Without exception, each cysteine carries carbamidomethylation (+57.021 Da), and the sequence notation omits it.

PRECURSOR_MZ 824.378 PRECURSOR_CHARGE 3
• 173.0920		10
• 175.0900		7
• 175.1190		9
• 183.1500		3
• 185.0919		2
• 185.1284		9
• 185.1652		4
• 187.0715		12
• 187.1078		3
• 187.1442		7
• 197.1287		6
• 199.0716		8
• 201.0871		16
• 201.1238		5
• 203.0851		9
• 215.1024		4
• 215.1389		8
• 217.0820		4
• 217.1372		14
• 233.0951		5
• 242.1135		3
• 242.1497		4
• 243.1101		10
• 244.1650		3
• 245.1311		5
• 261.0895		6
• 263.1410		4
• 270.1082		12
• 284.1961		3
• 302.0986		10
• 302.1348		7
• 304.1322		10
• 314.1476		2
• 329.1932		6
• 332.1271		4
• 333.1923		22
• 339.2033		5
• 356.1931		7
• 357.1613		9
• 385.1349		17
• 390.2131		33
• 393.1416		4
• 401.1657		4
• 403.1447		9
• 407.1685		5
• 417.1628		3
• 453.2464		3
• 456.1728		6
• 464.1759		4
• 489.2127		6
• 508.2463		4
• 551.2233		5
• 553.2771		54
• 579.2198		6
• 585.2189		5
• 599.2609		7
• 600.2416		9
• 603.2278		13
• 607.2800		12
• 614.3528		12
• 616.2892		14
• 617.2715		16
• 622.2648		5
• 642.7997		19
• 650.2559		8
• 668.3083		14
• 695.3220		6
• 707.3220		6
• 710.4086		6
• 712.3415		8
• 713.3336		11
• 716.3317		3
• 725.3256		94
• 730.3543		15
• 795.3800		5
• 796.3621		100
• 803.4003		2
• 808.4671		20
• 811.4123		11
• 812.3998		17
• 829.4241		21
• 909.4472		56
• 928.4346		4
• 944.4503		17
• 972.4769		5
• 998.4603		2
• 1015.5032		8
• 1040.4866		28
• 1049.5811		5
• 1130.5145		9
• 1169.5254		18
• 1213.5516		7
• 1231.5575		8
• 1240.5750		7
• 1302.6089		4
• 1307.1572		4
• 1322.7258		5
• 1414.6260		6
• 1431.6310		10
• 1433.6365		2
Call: MATANQLVDADTAEMIAGDYGWK [0.99]
Theoretical neutral mass: 2470.1145 Da; Backbone bonds with an ion: 18 of 22; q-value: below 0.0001; Source protein: Translation initiation factor IF-2 (infB, Q1DAM6); Order taken from the database: M1-A2, A4-N5, A10-D11, W22-K23
Identified fragments:
* 333.1923 = y(2)+
* 390.2131 = y(3)+
* 553.2771 = y(4)+
* 668.3083 = y(5)+
* 725.3256 = y(6)+
* 796.3621 = y(7)+
* 909.4472 = y(8)+
* 1040.4866 = y(9)+
* 1169.5254 = y(10)+
* 1240.5750 = y(11)+
* 203.0851 = b(2)+
* 304.1322 = b(3)+
* 489.2127 = b(5)+
* 617.2715 = b(6)+
* 730.3543 = b(7)+
* 829.4241 = b(8)+
* 944.4503 = b(9)+
* 1130.5145 = b(11)+
* 1231.5575 = b(12)+
* 1302.6089 = b(13)+
* 1431.6310 = b(14)+
* 707.3220 = y(6)-H2O+
* 357.1613 = b(4)-H2O+
* 599.2609 = b(6)-H2O+
* 600.2416 = b(6)-NH3+
* 712.3415 = b(7)-H2O+
* 713.3336 = b(7)-NH3+
* 811.4123 = b(8)-H2O+
* 812.3998 = b(8)-NH3+
* 998.4603 = b(10)-NH3+
* 1213.5516 = b(12)-H2O+
* 1414.6260 = b(14)-NH3+
* 175.0900 = a(2)+
* 173.0920 = int(AT)
* 185.1284 = int(IA)
* 187.0715 = int(DA)
* 187.1078 = int(VD-CO)
* 199.0716 = int(DT-H2O)
* 201.0871 = int(AE)
* 215.1024 = int(VD)
* 217.0820 = int(DT)
* 217.1372 = int(MI-CO)
* 233.0951 = int(EM-CO)
* 242.1497 = int(QL)
* 243.1101 = int(NQ)
* 245.1311 = int(MI)
* 261.0895 = int(EM)
* 302.0986 = int(DAD)
* 302.1348 = int(TAE)
* 314.1476 = int(ANQ)
* 332.1271 = int(AEM)
* 356.1931 = int(NQL)
* 393.1416 = int(GDYG)
* 401.1657 = int(VDAD)
* 403.1447 = int(DADT)
* 407.1685 = int(YGW)
* 417.1628 = int(DTAE)

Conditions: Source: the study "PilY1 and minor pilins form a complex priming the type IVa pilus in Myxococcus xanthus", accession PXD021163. Material from Myxococcus xanthus DK 1622 was analysed. Experimental condition: strain: DK1622 derivative. Digestion was done with trypsin. The instrument in this experiment was Q Exactive.